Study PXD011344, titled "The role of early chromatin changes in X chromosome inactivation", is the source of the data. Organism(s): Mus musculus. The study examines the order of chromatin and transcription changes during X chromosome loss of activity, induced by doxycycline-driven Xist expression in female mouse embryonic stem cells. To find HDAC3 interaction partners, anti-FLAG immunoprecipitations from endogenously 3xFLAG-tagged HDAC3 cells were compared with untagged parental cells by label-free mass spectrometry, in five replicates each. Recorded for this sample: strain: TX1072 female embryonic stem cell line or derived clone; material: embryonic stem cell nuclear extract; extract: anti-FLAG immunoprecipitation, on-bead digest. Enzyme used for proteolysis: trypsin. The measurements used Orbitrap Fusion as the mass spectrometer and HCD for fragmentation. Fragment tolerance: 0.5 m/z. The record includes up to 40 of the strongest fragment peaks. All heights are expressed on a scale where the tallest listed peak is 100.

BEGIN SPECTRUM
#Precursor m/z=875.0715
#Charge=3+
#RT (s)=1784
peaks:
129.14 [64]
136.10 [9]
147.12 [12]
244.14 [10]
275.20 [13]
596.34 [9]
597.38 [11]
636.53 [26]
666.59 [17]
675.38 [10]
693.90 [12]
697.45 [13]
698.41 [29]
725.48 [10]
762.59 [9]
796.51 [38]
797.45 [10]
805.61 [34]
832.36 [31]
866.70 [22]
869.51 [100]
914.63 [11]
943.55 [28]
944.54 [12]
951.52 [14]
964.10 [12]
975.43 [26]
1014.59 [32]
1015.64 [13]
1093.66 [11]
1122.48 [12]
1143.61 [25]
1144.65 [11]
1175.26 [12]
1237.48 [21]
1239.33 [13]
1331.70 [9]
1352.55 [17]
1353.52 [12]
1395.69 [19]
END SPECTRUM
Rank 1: EREMENGEFDDKEAFVTSAYKK (very strong)
Mods: none | Calculated mass: 2622.1908 Da | Backbone bonds with an ion: 14 of 21 | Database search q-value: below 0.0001 | Protein: Nuclear speckle splicing regulatory protein 1 (Nsrp1, Q5NCR9) | Protein positions: 128-149 | Species: Mus musculus | Measured neutral mass: 2622.193 Da | Residues whose order the peaks leave open: E1-E5, N6-E8, S18-A19
Interpreted peaks: 869.51 -> p-H2O+++, 129.14 -> y1-H2O+, 796.51 -> y7+, 805.61 -> b13++, 1014.59 -> y9+, 943.55 -> y8+, 636.53 -> y11++, 975.43 -> b8+, 1143.61 -> y10+, 1237.48 -> b10+, 1352.55 -> b11+, 275.20 -> y2+, 1239.33 -> b21++ or y21-NH3++, 1015.64 -> y9+ 13C, 697.45 -> y6+, 1175.26 -> b20++, 1122.48 -> b9+, 1353.52 -> b11+ 13C, 147.12 -> y1+, 944.54 -> y8+ 13C, 964.10 -> b16++, 693.90 -> y12++, 1144.65 -> y10+ 13C, 914.63 -> b15++, 1093.66 -> b19++, 797.45 -> y7+ 13C, 675.38 -> b5+, 596.34 -> y5+, 136.10 -> immonium Y